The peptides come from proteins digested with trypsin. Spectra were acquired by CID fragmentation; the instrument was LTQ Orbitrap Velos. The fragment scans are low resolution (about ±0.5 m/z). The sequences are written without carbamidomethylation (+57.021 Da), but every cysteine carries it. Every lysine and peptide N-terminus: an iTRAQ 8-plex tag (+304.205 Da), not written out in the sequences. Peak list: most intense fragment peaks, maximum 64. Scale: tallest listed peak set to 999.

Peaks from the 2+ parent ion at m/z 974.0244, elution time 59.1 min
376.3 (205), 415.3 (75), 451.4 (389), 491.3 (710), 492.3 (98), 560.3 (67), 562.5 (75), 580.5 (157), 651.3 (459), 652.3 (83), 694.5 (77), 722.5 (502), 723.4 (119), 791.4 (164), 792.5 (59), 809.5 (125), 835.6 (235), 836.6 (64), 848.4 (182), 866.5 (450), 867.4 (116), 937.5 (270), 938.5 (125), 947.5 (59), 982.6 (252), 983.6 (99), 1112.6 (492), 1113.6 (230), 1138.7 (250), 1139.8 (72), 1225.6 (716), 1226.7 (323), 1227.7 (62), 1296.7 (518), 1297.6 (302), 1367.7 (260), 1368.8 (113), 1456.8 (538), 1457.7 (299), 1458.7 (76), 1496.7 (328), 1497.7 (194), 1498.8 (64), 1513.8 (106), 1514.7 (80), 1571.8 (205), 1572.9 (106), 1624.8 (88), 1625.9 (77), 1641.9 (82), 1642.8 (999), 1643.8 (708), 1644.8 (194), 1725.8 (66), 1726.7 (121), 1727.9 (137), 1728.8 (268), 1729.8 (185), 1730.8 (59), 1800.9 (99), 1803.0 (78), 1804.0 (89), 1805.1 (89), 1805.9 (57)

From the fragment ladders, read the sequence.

Precursor: m/z 974.0244; charge: 2+; neutral mass: 1946.034 Da.

Series: y; read from: C-terminus; start: water plus a proton (19.018):
y1 451.4: +432.4 = K(+304.21)
y2 580.5: +129.1 = E
y4 722.5: +142.0 = perhaps A + A
y5 835.6: +113.1 = L/I
y6 982.6: +147.0 = F
y 1138.7: +156.1 = maybe R, or G + V; order not shown
y 1456.8: +318.1 = a gap, not read here
y 1571.8: +115.0 = D
From the end of the y ladder to the whole peptide (MH+): 375.2 = A with the terminal +304.21

For the b series, read from the N-terminus and start from a proton (1.007):
b1 376.3: +375.3 = A with the terminal +304.21
b2 491.3: +115.0 = D
b 809.5: +318.2 = a gap, not read here
b 866.5: +57.0 = G
b 1112.6: +246.1 = maybe D + M, or F + V, or M(+15.99) + V; order not shown
b 1367.7: +255.1 = maybe R + V; order not shown
b 1496.7: +129.0 = E
Final b -> MH+ less water: 432.3 = K(+304.21)

The complement of y 982.6 lies 98.9 from b 866.5: V

From these steps alone: AD{318.2}GVFL{142.0}EK. Each L may be isoleucine.

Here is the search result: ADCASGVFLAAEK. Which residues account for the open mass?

C(cam)AS weighs 318.100, for the gap of 318.2.
AA weighs 142.074, for the gap of 142.0.
Whole peptide: calculated 1946.039 Da, measured 1946.034.

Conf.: very high, 99%
Fragment assignments: 451.4 [y1] | 580.5 [y2] | 722.5 [y4] | 835.6 [y5] | 982.6 [y6] | 1138.7 [y8] | 1456.8 [y11] | 1571.8 [y12] | 376.3 [b1] | 491.3 [b2] | 809.5 [b5] | 866.5 [b6] | 1112.6 [b8] | 1367.7 [b11] | 1496.7 [b12] | 562.5 [y2-H2O] | 791.4 [b5-H2O] | 848.4 [b6-H2O] | 947.5 [b7-H2O] | 694.5 [a4] | 937.5 [a7] | 651.3 [b3 or y3] | 1225.6 [y9 or b9] | 1296.7 [b10 or y10] | 492.3 [b2 iso1] | 723.4 [y4 iso1] | 792.5 [b5-H2O iso1] | 836.6 [y5 iso1] | 867.4 [b6 iso1] | 983.6 [y6 iso1] | 1113.6 [b8 iso1] | 1139.8 [y8 iso1] | 1368.8 [b11 iso1] | 1457.7 [y11 iso1] | 1497.7 [b12 iso1] | 1572.9 [y12 iso1]